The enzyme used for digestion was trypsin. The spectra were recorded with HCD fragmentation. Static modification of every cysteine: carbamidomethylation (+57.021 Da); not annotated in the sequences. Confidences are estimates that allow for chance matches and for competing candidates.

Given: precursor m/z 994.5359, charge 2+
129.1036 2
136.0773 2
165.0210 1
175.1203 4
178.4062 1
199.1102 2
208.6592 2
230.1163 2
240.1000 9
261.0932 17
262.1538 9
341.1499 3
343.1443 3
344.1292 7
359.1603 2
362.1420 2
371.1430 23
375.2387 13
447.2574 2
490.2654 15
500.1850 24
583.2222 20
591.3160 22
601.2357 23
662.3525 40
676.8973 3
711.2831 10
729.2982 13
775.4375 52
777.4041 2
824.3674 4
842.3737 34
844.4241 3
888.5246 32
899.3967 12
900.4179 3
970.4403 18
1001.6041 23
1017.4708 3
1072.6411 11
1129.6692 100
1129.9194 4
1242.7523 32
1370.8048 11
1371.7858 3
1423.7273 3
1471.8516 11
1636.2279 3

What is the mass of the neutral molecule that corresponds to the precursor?
Mass (neutral) 1987.057 Da, computed as (m/z − 1.00728) × 2.

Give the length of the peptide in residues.
Number of residues: 18.

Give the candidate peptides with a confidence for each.
QQMETQIGALILATDISR, very high, 99%

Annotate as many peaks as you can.
- y1, 175.1203
- int TQ, 230.1163
- b2-NH3, 240.1000
- int ME, 261.0932
- y2, 262.1538
- int ETQ-H2O, 341.1499
- int MET-H2O, 344.1292
- int ETQ, 359.1603
- int MET, 362.1420
- b3-NH3, 371.1430
- y3, 375.2387
- y4, 490.2654
- b4-NH3, 500.1850
- y5, 591.3160
- b5-NH3, 601.2357
- y6, 662.3525
- y13-H2O++, 676.8973
- b6-NH3, 729.2982
- y7, 775.4375
- b7-NH3, 842.3737
- y8, 888.5246
- b8-NH3, 899.3967
- b9-NH3, 970.4403
- y9, 1001.6041
- y10, 1072.6411
- y11, 1129.6692
- y12, 1242.7523
- y13, 1370.8048
- y14, 1471.8516

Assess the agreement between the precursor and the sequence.
Compared with the calculated m/z (994.5277), the error amounts to +8.3 ppm.

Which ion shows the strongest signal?
The ion at m/z 1129.6692 is y11, corresponding to the last 11 residues (GALILATDISR), charge 1+.

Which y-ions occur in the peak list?
y1, y2, y3, y4, y5, y6, y7, y8, y9, y10, y11, y12, y13 and y14.